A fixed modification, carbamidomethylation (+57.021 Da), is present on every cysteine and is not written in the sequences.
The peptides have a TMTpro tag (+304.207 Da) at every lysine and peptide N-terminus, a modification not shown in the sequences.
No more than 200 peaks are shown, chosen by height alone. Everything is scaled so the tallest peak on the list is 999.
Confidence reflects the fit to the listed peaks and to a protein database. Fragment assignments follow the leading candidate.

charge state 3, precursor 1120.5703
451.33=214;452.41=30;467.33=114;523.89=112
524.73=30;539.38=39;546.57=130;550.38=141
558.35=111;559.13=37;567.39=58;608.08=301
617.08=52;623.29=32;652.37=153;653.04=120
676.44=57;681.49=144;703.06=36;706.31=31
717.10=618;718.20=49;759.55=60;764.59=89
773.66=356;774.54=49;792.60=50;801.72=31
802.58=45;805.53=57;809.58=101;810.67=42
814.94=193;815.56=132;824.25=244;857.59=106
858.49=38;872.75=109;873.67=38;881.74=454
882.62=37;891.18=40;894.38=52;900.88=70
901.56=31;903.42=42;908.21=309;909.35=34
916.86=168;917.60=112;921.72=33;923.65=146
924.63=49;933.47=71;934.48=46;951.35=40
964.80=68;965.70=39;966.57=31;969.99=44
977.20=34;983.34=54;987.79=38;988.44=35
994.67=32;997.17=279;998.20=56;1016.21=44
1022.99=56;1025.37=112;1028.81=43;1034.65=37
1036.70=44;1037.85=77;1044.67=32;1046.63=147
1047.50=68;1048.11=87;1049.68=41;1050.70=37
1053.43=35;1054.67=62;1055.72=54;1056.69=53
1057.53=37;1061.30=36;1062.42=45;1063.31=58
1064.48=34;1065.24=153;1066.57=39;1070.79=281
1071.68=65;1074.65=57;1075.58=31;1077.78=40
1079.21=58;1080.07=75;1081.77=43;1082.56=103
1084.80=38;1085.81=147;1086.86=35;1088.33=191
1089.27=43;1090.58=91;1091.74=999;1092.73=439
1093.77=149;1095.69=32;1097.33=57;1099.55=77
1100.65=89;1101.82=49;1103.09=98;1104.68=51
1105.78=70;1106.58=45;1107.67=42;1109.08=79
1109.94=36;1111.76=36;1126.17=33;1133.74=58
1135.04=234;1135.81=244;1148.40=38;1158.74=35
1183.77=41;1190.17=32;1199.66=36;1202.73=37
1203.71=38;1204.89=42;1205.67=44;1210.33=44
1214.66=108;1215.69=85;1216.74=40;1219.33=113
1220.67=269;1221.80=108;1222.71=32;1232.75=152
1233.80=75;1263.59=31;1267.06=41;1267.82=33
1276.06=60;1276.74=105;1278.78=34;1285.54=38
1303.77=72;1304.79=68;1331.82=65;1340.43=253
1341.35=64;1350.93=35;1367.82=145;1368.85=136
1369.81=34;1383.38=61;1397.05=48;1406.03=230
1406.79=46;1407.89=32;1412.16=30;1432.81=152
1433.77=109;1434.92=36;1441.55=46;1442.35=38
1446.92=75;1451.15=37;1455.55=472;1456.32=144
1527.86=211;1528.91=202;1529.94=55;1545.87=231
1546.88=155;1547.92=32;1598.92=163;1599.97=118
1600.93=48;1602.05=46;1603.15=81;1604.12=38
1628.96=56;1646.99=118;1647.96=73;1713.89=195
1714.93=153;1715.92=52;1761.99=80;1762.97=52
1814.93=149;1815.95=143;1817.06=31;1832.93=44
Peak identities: 451.33 is y1 +K, 550.38 is y2 +V, 681.49 is y3 +M, 809.58 is y4 +Q, 923.65 is y5 +N, 994.67 is y6 +A, 1091.74 is y7 +P, 546.57 is y7^2, 1220.67 is y8 +E, 1367.82 is y9 +F, 1527.86 is y10 +C, 1598.92 is y11 +A, 1713.89 is y12 +N[Deamidated], 857.59 is y12^2, 1814.93 is y13 +T, 908.21 is y13^2, 539.38 is b2 +AY, 676.44 is b3 +H, 805.53 is b4 +E, 933.47 is b5 +Q, 467.33 is b5^2, 1046.63 is b6 +L, 523.89 is b6^2, 1133.74 is b7 +S, 1232.75 is b8 +V, 1303.77 is b9 +A, 652.37 is b9^2, 1432.81 is b10 +E, 717.10 is b10^2, 1545.87 is b11 +I, 773.66 is b11^2, 1646.99 is b12 +T, 824.25 is b12^2, 1761.99 is b13 +N[Deamidated], 881.74 is b13^2, 1832.93 is b14 +A, 997.17 is b15^2 +C, 1070.79 is b16^2 +F, 1135.04 is b17^2 +E, 1219.33 is b19^2 +PA, 1340.43 is b21^2 +NQ, 1406.03 is b22^2 +M, 1455.55 is b23^2 +V, 1202.73 is y8-H2O, 608.08 is b8-H2O^2, 814.94 is b12-H2O^2, 872.75 is b13-H2O^2, 764.59 is y10^2 or b11-H2O^2, 452.41 is y1 13C, 810.67 is y4 13C, 924.63 is y5 13C, 934.48 is b5 13C, 1047.50 is b6 13C, 1092.73 is y7 13C, 1221.80 is y8 13C, 1233.80 is b8 13C, 1304.79 is b9 13C, 1368.85 is y9 13C, 1433.77 is b10 13C, 1528.91 is y10 13C, 1546.88 is b11 13C, 1599.97 is y11 13C, 1647.96 is b12 13C, 1714.93 is y12 13C, 1762.97 is b13 13C, 1815.95 is y13 13C
Suggested sequence: AYHEQLSVAEITN[Deamidated]ACFEPANQMVK
Posterior probability: 95%
Formula: C135[13C]14H233N33[15N]4O46S2; Calculated mass: 3358.6823 Da; Precursor error: +2.0 ppm; Explained intensity: 60%; Backbone bonds with an ion: 22 of 23; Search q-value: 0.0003; Observed mass: 3358.689 Da

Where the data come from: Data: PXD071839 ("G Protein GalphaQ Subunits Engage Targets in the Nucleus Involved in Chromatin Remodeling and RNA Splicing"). Taxon: Homo sapiens. Sample conditions: strain: HEK293A; material: cells; extract: streptavidin pulldown of biotinylated proteins; multiplexed conditions: Galphaq(Q209L)-TurboID, Galphaq(wild type)-TurboID, TurboID-CaaX control. Cleavage enzyme: trypsin. MS instrument: Orbitrap Fusion | fragmentation: CID. The fragment scans are low resolution (about ±0.5 m/z).